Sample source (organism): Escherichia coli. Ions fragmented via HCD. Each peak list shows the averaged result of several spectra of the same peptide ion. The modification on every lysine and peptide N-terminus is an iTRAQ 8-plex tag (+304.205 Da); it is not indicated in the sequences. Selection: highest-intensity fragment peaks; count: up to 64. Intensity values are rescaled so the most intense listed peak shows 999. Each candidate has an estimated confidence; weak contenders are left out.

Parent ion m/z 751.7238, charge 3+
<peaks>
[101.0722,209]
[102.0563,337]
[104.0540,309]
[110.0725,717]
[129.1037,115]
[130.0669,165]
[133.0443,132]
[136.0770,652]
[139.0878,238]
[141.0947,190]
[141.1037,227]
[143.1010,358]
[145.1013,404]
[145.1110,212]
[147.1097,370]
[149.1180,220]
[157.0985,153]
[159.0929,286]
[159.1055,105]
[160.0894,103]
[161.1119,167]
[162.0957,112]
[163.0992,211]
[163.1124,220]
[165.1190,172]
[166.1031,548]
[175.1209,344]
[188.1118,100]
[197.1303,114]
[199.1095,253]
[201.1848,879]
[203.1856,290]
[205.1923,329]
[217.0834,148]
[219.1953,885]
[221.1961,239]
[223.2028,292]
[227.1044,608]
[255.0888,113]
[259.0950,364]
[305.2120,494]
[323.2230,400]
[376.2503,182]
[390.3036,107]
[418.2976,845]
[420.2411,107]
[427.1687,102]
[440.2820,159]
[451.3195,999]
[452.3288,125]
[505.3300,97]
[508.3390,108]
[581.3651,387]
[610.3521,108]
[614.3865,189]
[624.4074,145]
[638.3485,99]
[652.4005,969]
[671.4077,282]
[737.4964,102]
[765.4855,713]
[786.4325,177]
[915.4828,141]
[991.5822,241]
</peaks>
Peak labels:
mz,ion
451.3195,y(1)+ +K
614.3865,y(2)+ +Y
671.4077,y(3)+ +G
786.4325,y(4)+ +D
915.4828,y(5)+ +E
418.2976,b(1)+ +I
581.3651,b(2)+ +Y
652.4005,b(3)+ +A
765.4855,b(4)+ +L
991.5822,b(6)+ +PE
390.3036,a(1)+
624.4074,a(3)+
737.4964,a(4)+
102.0563,immonium E
104.0540,immonium M
136.0770,immonium Y
305.2120,tag ion
452.3288,y(1)+ iso1
Sequence: IYALPEMSEEDGYK (confidence 0.99)
PTMs: only the fixed ones | Chemical formula: C87[13C]14H157N21[15N]2O32S | Theoretical neutral mass: 2252.1496 Da | Matched intensity: 38% | Protein match: Probable ATP-binding protein YbiT (ybiT, P0A9U3) | Species: Escherichia coli | Stretches of unproven order: P5-E6, M7-E9